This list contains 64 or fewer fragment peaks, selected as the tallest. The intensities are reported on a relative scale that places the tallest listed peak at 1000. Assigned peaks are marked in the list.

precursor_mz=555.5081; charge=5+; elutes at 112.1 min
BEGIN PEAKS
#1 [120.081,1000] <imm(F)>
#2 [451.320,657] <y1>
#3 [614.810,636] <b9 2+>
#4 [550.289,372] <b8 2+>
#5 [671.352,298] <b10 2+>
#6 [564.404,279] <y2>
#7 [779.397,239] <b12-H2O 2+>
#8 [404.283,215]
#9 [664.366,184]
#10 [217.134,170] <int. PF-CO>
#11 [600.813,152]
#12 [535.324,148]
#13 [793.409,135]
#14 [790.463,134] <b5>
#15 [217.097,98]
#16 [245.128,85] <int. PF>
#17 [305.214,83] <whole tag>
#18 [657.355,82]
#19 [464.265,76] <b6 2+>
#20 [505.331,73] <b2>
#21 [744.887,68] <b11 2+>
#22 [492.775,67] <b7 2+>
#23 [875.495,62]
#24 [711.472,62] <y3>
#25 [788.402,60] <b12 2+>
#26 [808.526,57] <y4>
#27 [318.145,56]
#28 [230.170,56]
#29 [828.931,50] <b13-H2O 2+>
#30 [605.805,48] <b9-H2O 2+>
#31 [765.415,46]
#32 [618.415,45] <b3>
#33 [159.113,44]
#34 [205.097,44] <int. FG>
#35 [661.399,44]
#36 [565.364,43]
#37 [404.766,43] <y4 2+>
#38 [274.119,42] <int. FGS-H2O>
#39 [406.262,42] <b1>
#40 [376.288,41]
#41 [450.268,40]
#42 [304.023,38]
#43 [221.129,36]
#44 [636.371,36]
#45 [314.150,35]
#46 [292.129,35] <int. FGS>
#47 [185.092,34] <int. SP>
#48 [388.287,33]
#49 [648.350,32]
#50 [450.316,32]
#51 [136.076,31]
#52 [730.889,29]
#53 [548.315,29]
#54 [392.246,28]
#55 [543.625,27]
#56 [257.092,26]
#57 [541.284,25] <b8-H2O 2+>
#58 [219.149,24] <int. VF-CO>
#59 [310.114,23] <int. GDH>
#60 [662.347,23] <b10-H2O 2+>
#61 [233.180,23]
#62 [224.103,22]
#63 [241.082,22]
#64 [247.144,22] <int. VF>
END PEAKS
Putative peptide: [TMTpro]-TVIGDHGDELFSVFGSPFLK[TMTpro]
Estimated probability: 50%
Could also be: [TMTpro]-TVIGDHGDEIFSVFGSPFLK[TMTpro] (confidence 50%)
Mass alone cannot separate the I and L versions.

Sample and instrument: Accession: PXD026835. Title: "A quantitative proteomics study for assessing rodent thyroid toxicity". The sample is from Rattus norvegicus. Sample conditions: strain: Wistar (RjHan:WI), male; material: liver; fraction: 1. The digestion used trypsin. Acquisition details: instrument Q Exactive HF, fragmentation HCD.